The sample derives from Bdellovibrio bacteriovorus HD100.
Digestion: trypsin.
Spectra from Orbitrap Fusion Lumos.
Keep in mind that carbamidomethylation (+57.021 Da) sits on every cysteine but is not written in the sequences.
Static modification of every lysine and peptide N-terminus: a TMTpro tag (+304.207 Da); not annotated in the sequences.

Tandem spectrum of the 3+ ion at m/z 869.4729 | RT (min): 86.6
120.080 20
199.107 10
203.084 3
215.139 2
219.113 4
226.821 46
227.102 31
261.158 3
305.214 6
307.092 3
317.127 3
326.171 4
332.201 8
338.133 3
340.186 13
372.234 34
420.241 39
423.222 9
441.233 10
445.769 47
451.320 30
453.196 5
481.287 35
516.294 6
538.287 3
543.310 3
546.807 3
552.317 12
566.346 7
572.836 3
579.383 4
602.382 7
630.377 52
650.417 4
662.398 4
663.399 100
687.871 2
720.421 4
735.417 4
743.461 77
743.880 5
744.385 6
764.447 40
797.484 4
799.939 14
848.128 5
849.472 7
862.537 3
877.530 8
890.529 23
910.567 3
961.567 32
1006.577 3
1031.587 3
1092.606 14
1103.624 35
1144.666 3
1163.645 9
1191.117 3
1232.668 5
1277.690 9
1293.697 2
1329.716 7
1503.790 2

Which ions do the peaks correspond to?
imm F (120.080), internal TP (199.107), internal AM (203.084), internal IT (215.139), internal FA (219.113), internal PE (227.102), internal IF (261.158), whole tag (305.214), internal MAN (317.127), y3^2 (332.201), internal PEI (340.186), b1 (420.241), internal PEIT (441.233), y1 (451.320), internal PEPE (453.196), internal PEITP (538.287), y7-H2O^2 (543.310), y7^2 (552.317), y2 (566.346), a3 (602.382), b3 (630.377), y3 (663.399), b4 (743.461), y4 (764.447), a5 (862.537), y5 (877.530), b5 (890.529), b6 (961.567), y6 (1006.577), b7 (1092.606), y7 (1103.624), b8 (1163.645), y8 (1232.668), b9 (1277.690), y9 (1329.716), b11 (1503.790)

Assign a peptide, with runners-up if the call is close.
{"DPIIFAMANPEPEITPDK": 0.99}

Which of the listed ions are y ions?
y1, y2, y3, y4, y5, y6, y7, y8 and y9.